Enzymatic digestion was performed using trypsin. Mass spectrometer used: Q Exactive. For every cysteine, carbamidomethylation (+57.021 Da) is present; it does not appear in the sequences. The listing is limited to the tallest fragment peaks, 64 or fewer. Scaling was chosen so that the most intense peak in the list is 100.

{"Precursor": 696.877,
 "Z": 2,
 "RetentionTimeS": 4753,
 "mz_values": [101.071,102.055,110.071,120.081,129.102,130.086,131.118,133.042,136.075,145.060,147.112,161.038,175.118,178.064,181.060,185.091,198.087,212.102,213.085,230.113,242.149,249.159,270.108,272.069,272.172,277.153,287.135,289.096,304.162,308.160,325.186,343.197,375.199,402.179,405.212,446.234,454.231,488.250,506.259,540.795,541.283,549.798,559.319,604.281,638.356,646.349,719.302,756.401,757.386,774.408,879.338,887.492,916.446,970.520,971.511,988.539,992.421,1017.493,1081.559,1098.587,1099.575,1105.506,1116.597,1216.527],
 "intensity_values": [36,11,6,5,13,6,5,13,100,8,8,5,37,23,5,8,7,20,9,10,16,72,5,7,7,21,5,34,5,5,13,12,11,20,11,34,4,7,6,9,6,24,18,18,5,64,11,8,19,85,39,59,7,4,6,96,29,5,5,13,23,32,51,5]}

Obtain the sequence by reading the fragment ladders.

The 2+ precursor ion, m/z 696.877, has neutral mass 1391.739 Da.

y ladder, read from the C-terminal end, beginning with water plus a proton (19.018):
y1 175.118: +156.100 = R
y2 304.162: +129.044 = E
y3 375.199: +71.037 = A
y4 446.234: +71.035 = A
y5 559.319: +113.085 = L/I
y6 646.349: +87.030 = S
y7 774.408: +128.059 = Q
y8 887.492: +113.084 = L/I
y9 988.539: +101.047 = T
y10 1116.597: +128.058 = Q
Spacing between the final y ion and MH+: 276.15 = a gap consistent with L/I + Y

b series, N-terminal residue first, counted from a proton (1.007):
b2 277.153: +276.146 = a gap consistent with L/I + Y
b3 405.212: +128.059 = Q
b4 506.259: +101.047 = T

Result: {276.146}QTLQSLAAER, incomplete where a mass is shown. Leu and Ile weigh the same, so both are written L.

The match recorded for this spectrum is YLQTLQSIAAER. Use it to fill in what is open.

YL weighs 276.147, for the gap of 276.146.
The peptide's calculated mass is 1391.741 Da.

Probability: 99%
Annotation: 101.071 is imm(Q), 102.055 is imm(E), 136.075 is imm(Y), 175.118 is y1, 212.102 is int. QT-H2O, 230.113 is int. QT, 242.149 is int. LQ, 249.159 is a2, 277.153 is b2, 287.135 is y2-NH3, 304.162 is y2, 325.186 is int. LQT-H2O, 343.197 is int. LQT, 375.199 is y3, 405.212 is b3, 446.234 is y4, 488.250 is b4-H2O, 506.259 is b4, 549.798 is y10-H2O++, 559.319 is y5, 646.349 is y6, 756.401 is y7-H2O, 757.386 is y7-NH3, 774.408 is y7, 887.492 is y8, 970.520 is y9-H2O, 971.511 is y9-NH3, 988.539 is y9, 1098.587 is y10-H2O, 1099.575 is y10-NH3, 1116.597 is y10
Apparently also in the isolation window: CQLICDQWDR (2+, m/z 697.30): 289.096 is b2, 402.179 is b3, 604.281 is y4, 879.338 is y6, 992.421 is y7, 1105.506 is y8